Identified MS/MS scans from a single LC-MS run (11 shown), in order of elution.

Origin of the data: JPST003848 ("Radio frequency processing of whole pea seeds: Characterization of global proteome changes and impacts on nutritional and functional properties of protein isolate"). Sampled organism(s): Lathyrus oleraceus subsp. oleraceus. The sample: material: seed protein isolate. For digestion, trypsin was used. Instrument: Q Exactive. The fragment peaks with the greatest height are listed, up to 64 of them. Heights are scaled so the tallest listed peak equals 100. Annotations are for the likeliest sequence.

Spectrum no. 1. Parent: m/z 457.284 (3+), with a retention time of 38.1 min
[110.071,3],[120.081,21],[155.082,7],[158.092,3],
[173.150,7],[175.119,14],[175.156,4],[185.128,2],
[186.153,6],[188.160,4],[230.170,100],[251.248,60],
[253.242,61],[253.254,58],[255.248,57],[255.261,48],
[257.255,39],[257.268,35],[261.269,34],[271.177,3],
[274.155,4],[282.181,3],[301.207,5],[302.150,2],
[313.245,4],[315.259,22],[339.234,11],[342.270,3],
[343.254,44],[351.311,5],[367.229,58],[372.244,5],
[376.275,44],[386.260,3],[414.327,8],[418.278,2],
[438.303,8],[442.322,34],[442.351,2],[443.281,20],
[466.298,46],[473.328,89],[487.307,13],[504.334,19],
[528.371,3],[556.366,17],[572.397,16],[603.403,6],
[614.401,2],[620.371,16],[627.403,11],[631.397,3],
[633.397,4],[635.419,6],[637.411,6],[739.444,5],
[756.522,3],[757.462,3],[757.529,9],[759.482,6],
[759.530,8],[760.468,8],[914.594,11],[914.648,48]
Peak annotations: 376.275: y1; 504.334: y2; 603.403: y3; 367.229: b1; 466.298: b2; 282.181: b3 2+; 620.371: b4; 487.307: y2-NH3; 339.234: a1; 438.303: a2; 302.150: PGF internal; 110.071: imm H; 120.081: imm F; 230.170: tag ion
Best hit: (tmt)-HVPGFVQK(tmt)
Posterior probability: 99%
Could also be: none
Probably mixed in: (tmt)-AAALALR, 2+, precursor 457.80. Ions: 175.119: y1; 372.244: b2; 443.281: b3; 556.366: b4; 614.401: y6; 627.403: b5

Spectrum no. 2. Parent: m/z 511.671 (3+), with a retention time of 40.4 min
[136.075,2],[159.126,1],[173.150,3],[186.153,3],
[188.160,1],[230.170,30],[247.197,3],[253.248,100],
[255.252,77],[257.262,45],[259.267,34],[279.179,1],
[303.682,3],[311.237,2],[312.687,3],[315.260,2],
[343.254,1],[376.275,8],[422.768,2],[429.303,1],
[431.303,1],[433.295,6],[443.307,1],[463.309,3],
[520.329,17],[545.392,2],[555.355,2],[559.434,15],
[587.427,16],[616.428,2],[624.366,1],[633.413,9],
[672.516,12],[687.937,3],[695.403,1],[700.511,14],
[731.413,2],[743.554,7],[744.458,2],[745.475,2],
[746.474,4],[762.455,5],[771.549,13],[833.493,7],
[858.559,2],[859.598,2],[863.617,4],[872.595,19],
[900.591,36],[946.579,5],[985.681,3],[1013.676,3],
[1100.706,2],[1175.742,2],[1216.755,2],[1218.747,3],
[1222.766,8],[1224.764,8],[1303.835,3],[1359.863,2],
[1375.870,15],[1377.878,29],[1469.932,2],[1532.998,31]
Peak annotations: 376.275: y1; 433.295: y2; 520.329: y3; 633.413: y4; 762.455: y5; 833.493: y6; 946.579: y7; 587.427: b1; 700.511: b2; 771.549: b3; 900.591: b4; 1013.676: b5; 1100.706: b6; 559.434: a1; 672.516: a2; 743.554: a3; 872.595: a4; 985.681: a5; 1532.998: p; 230.170: tag ion
Best hit: (tmt)-K(tmt)LAEISGK(tmt)
Posterior probability: 99%
Could also be: none

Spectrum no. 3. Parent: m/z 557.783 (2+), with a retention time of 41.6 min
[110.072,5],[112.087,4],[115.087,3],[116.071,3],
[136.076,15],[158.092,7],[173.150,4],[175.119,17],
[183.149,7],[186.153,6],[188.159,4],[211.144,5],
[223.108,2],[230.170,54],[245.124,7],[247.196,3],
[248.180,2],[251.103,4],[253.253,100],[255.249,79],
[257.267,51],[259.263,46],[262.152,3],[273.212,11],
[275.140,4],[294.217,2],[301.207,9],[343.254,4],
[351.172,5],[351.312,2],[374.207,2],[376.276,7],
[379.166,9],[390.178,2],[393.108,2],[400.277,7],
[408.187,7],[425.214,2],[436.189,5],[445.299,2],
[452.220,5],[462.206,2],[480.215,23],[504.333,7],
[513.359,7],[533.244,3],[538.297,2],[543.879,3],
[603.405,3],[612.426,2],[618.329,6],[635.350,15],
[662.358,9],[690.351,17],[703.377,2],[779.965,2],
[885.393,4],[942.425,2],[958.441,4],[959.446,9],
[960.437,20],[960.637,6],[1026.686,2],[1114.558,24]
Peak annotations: 175.119: y1; 262.152: y2; 425.214: y3; 538.297: y4; 635.350: y5; 379.166: b1; 480.215: b2; 690.351: b4; 158.092: y1-NH3; 245.124: y2-NH3; 408.187: y3-NH3; 618.329: y5-NH3; 462.206: b2-H2O; 351.172: a1; 452.220: a2; 662.358: a4; 1114.558: p; 374.207: PIY internal; 112.087: imm R-NH3; 136.076: imm Y; 230.170: tag ion
Best hit: [+229.1629]-C[+45.9877]TPIYSR
Posterior probability: 90%
Could also be: none

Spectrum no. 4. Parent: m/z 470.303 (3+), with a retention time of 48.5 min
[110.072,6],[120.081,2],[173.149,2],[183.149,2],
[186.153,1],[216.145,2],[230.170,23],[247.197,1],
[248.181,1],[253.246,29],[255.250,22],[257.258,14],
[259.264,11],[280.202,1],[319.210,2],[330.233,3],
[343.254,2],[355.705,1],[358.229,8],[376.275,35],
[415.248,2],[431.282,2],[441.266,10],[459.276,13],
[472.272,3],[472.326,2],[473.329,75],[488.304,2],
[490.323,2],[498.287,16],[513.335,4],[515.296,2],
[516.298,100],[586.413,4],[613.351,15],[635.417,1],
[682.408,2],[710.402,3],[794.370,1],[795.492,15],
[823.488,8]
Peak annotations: 376.275: y1; 473.329: y2; 586.413: y3; 358.229: b1; 459.276: b2; 516.298: b3; 613.351: b4; 710.402: b5; 823.488: b6; 441.266: b2-H2O; 498.287: b3-H2O; 330.233: a1; 431.282: a2; 488.304: a3; 682.408: a5; 795.492: a6; 230.170: tag ion
Best hit: (tmt)-QTGPPILPK(tmt)
Posterior probability: 99%
Could also be: none

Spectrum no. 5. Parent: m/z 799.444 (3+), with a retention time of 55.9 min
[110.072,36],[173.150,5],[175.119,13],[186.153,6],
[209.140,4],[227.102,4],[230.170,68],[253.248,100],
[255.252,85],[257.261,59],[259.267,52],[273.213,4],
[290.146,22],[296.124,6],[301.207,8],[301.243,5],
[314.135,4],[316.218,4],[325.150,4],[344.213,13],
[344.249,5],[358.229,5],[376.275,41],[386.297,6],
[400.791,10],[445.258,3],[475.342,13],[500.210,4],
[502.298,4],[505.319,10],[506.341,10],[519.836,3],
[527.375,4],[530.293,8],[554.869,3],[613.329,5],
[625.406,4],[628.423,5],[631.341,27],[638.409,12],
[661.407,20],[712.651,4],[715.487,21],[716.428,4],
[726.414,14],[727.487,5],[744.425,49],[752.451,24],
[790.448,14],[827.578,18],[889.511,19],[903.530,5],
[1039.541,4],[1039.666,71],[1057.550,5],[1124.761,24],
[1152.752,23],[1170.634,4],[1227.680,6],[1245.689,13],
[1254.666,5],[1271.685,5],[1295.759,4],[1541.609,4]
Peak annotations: 376.275: y1; 475.342: y2; 638.409: y3; 752.451: y4; 889.511: y5; 445.258: y5 2+; 344.213: b1; 530.293: b2; 631.341: b3; 744.425: b4; 1057.550: b7; 1170.634: b8; 1271.685: b9; 613.329: b3-H2O; 726.414: b4-H2O; 1039.541: b7-H2O; 1254.666: b9-NH3; 316.218: a1; 502.298: a2; 716.428: a4; 296.124: PES-H2O internal; 314.135: PES internal; 110.072: imm H; 230.170: tag ion
Best hit: (tmt)-NWTIPESLTHVHNYVK(tmt)
Posterior probability: 99%
Could also be: none

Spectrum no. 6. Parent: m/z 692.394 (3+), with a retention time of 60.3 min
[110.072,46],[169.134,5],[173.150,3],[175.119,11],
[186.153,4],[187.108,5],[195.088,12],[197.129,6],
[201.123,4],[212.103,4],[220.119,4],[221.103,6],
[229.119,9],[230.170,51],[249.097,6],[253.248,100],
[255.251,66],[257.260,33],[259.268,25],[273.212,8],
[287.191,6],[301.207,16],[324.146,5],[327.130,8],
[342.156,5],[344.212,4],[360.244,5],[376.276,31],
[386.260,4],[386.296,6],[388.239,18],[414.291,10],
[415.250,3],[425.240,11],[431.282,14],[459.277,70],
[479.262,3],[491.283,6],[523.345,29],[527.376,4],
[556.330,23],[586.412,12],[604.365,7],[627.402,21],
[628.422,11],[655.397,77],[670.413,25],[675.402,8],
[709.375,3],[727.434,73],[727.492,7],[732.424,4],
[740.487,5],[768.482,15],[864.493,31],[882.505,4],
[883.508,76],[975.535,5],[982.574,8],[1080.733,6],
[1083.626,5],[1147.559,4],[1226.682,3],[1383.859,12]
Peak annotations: 376.276: y1; 523.345: y2; 670.413: y3; 727.434: y4; 864.493: y5; 287.191: b1; 388.239: b2; 459.277: b3; 556.330: b4; 655.397: b5; 768.482: b6; 883.508: b7; 982.574: b8; 1083.626: b9; 360.244: a2; 431.282: a3; 627.402: a5; 740.487: a6; 169.134: PV-CO internal; 195.088: HG internal; 197.129: PV internal; 201.123: VT internal; 229.119: ID internal; 342.156: HGF internal; 425.240: PVID internal; 110.072: imm H; 230.170: tag ion
Best hit: (tmt)-GTAPVIDVTQHGFFK(tmt)
Posterior probability: 99%
Could also be: none

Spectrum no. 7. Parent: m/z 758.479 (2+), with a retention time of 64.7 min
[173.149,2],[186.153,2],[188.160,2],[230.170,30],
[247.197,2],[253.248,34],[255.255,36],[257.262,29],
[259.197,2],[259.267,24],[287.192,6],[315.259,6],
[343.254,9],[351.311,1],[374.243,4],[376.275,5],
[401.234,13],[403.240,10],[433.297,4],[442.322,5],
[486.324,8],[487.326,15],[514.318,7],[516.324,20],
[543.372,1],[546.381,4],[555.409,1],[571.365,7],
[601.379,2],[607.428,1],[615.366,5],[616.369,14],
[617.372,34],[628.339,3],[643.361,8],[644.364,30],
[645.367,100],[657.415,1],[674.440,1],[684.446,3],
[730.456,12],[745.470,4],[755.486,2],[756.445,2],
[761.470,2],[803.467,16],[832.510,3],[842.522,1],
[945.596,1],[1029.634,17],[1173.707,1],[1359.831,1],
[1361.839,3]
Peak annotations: 376.275: y1; 433.297: y2; 546.381: y3; 674.440: y4; 761.470: y5; 832.510: y6; 945.596: y7; 1173.707: y9; 343.254: b1; 442.322: b2; 571.365: b3; 684.446: b4; 755.486: b5; 842.522: b6; 657.415: y4-NH3; 315.259: a1; 543.372: a3; 230.170: tag ion
Best hit: (tmt)-IVEIASQLGK(tmt)
Posterior probability: 90%
Could also be: none

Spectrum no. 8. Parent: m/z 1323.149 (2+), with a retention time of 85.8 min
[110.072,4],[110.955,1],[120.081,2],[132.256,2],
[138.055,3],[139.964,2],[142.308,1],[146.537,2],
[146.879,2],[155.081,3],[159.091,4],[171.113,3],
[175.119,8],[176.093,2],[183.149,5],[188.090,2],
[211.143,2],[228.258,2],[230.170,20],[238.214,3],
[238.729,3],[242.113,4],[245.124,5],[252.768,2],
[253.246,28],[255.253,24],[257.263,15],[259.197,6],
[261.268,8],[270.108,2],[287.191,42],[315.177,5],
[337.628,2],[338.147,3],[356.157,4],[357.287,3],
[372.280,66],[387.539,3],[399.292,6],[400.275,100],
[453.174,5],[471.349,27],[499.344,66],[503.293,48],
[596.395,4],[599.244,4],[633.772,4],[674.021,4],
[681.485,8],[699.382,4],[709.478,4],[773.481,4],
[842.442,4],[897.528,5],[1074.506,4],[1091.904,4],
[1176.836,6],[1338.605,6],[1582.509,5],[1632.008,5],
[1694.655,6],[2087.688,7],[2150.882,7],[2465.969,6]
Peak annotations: 175.119: y1; 503.293: y5; 287.191: b1; 400.275: b2; 499.344: b3; 596.395: b4; 709.478: b5; 245.124: y2-NH3; 315.177: y3-H2O; 259.197: a1; 372.280: a2; 471.349: a3; 681.485: a5; 155.081: PG internal; 171.113: GL internal; 183.149: PL-CO internal; 211.143: PL internal; 242.113: PGS internal; 356.157: PGSN internal; 599.244: PGSNNE internal; 159.091: imm W; 230.170: tag ion
Best hit: [+229.1629]-GLVPLPGSNNESWC[+45.9877]QGLDGLASR
Posterior probability: 90%
Could also be: none

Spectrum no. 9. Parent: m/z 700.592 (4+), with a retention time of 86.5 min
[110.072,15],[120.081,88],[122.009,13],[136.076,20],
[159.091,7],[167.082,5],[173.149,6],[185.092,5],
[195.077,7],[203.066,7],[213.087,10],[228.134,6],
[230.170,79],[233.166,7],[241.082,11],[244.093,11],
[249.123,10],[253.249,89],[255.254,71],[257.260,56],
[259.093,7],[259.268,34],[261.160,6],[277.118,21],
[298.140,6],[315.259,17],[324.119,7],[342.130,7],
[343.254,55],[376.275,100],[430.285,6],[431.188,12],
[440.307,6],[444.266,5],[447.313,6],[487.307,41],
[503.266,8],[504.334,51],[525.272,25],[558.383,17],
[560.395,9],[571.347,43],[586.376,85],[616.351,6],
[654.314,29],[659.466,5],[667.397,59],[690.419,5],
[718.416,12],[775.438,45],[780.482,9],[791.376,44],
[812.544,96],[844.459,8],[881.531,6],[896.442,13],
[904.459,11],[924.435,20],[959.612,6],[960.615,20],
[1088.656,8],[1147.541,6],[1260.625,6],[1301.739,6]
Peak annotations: 376.275: y1; 525.272: y2; 654.314: y3; 791.376: y4; 904.459: y5; 1147.541: y7; 1260.625: y8; 343.254: b1; 440.307: b2; 571.347: b3; 718.416: b4; 775.438: b5; 924.435: b6; 315.259: a1; 690.419: a4; 896.442: a6; 110.072: imm H; 120.081: imm F; 230.170: tag ion
Best hit: [+229.1629]-LPMFGC[+45.9877]VDSSQVINEIHEC[+45.9877]K[+229.1629]
Posterior probability: 90%
Could also be: none

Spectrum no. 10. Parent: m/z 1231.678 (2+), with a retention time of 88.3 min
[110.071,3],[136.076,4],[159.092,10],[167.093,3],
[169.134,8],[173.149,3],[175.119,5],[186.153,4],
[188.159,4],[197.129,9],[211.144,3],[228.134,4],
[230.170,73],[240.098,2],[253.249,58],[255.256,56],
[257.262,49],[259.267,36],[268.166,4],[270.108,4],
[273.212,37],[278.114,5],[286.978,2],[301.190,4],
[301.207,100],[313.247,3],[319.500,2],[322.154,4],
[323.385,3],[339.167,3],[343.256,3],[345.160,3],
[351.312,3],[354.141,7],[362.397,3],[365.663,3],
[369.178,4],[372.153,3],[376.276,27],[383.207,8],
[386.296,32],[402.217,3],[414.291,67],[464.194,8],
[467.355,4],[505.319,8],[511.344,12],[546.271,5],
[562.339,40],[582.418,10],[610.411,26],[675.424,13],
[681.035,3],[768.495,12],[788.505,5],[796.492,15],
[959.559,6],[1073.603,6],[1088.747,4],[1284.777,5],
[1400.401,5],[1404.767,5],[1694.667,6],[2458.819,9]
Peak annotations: 376.276: y1; 505.319: y2; 562.339: y3; 675.424: y4; 788.505: y5; 301.207: b1; 414.291: b2; 511.344: b3; 610.411: b4; 796.492: b5; 959.559: b6; 1073.603: b7; 273.212: a1; 386.296: a2; 582.418: a4; 768.495: a5; 169.134: PV-CO internal; 197.129: PV internal; 211.144: LP internal; 228.134: NL internal; 278.114: YN internal; 345.160: NMV internal; 354.141: EQN-H2O internal; 372.153: EQN internal; 383.207: PVW internal; 464.194: WYN internal; 546.271: PVWY internal; 136.076: imm Y; 159.092: imm W; 230.170: tag ion
Best hit: (tmt)-ALPVWYNMVEQNLIGEK(tmt)
Posterior probability: 99%
Could also be: none

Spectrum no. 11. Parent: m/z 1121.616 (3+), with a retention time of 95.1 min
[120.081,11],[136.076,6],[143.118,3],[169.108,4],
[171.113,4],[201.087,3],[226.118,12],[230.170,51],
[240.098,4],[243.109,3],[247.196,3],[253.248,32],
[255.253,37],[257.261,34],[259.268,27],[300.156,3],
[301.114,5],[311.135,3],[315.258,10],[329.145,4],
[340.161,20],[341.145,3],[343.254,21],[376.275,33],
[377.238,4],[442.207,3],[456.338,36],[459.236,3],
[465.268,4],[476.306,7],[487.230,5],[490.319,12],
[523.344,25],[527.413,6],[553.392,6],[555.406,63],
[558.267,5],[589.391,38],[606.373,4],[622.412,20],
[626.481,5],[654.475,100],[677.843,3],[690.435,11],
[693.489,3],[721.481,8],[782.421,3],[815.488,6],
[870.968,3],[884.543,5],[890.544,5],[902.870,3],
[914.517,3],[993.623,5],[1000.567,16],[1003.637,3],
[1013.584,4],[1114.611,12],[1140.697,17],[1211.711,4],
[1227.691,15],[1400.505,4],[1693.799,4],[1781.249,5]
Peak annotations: 376.275: y1; 490.319: y2; 690.435: y4; 890.544: y6; 1003.637: y7; 377.238: b1; 476.306: b2; 589.391: b3; 815.488: b5; 1000.567: b7; 1114.611: b8; 1227.691: b9; 300.156: IEG internal; 301.114: QDG internal; 341.145: PEN internal; 120.081: imm F; 136.076: imm Y; 230.170: tag ion
Best hit: (tmt)-FVLPENANIEGISAIYQDGVLTVTVNK(tmt)
Posterior probability: 90%
Could also be: none